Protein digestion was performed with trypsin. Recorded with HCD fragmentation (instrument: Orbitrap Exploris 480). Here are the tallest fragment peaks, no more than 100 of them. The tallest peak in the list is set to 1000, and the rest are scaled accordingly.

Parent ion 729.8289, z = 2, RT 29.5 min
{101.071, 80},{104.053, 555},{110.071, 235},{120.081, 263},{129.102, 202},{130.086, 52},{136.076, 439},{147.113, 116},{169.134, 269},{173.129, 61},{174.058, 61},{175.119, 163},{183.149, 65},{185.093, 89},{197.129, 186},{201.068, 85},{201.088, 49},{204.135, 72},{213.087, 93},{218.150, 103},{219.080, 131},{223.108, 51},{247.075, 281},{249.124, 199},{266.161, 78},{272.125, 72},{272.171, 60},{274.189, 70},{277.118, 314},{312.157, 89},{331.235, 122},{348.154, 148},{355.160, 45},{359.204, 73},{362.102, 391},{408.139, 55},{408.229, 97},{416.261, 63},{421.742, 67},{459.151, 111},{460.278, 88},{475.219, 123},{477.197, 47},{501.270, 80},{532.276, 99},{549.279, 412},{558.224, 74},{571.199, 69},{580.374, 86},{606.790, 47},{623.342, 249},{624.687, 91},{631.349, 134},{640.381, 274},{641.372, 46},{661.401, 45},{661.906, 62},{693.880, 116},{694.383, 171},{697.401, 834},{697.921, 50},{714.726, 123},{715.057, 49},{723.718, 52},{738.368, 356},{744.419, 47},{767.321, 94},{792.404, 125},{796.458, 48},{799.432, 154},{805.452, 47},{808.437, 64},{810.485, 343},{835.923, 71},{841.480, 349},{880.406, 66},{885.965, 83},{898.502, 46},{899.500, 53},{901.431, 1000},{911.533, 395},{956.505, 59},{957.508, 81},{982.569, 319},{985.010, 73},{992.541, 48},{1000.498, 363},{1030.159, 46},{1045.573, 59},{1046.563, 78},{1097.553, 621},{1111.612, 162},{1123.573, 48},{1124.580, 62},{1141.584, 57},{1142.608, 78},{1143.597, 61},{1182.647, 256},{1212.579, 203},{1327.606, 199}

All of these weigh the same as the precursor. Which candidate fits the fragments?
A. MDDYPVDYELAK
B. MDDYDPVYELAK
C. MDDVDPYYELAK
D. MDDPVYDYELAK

Choice D (MDDPVYDYELAK). Count the b and y ions that match: 13 for A, 12 for B, 12 for C and 17 for D.

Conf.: 99%
Peak assignments: 104.053 -> imm M, 129.102 -> y1-H2O+, 130.086 -> y1-NH3+, 136.076 -> imm Y, 147.113 -> y1+, 218.150 -> y2+, 219.080 -> a2+, 247.075 -> b2+, 312.157 -> internal-DPV, 331.235 -> y3+, 362.102 -> b3+, 408.139 -> internal-DYE, 459.151 -> b4+, 460.278 -> y4+, 475.219 -> internal-DPVY, 549.279 -> y9++, 558.224 -> b5+, 606.790 -> y10++, 623.342 -> y5+, 738.368 -> y6+, 767.321 -> internal-PVYDYE, 901.431 -> y7+, 1000.498 -> y8+, 1097.553 -> y9+, 1212.579 -> y10+, 1327.606 -> y11+
Likely also present: FEAEATLGPLASPR, 2+, precursor 729.89. Ions: 175.119 -> y1+, 272.171 -> y2+, 277.118 -> b2+, 348.154 -> b3+, 359.204 -> y3+, 477.197 -> b4+, 640.381 -> y6+, 697.401 -> y7+, 810.485 -> y8+, 911.533 -> y9+, 982.569 -> y10+, 1111.612 -> y11+, 1182.647 -> y12+